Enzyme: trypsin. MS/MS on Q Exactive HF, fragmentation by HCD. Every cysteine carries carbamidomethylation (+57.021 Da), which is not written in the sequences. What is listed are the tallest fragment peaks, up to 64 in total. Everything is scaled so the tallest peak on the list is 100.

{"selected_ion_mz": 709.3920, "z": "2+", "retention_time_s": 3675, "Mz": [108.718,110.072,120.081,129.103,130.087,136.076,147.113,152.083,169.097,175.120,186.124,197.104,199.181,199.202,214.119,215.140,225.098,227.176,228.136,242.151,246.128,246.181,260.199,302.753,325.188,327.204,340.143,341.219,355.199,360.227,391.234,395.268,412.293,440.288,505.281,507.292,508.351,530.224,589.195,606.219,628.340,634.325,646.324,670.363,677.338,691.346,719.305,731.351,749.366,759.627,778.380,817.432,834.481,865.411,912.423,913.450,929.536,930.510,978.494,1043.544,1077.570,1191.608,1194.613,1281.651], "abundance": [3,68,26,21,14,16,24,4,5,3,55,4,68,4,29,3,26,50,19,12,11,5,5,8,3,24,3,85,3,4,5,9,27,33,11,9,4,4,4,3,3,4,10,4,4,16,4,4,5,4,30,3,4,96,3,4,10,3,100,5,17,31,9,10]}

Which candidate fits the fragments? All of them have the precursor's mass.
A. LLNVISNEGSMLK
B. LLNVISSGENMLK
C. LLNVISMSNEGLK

Option: B; peptide: LLNVISSGENMLK.

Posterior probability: 0.99
Matched peaks: 978.494 [y9]; 865.411 [y8]; 341.219 [b3]; 199.181 [a2]; 186.124 [internal NV-CO]; 227.176 [b2]; 440.288 [b4]; 1191.608 [y11]; 778.380 [y7]; 214.119 [internal NV]; 412.293 [a4]; 327.204 [internal LNV]; 147.113 [y1]; 129.103 [y1-H2O]; 228.136 [internal LN]; 1077.570 [y10]; 691.346 [y6]; 130.087 [y1-NH3]; 505.281 [y4]; 391.234 [y3]; 260.199 [y2]; 634.325 [y5]
Probable co-eluting peptide: HSYTLFYFNVK (2+, m/z 709.86): 225.098 [b2]; 246.181 [y2]; 360.227 [y3]; 507.292 [y4]; 749.366 [b6]; 817.432 [y6]; 912.423 [b7]; 930.510 [y7]; 1281.651 [y10]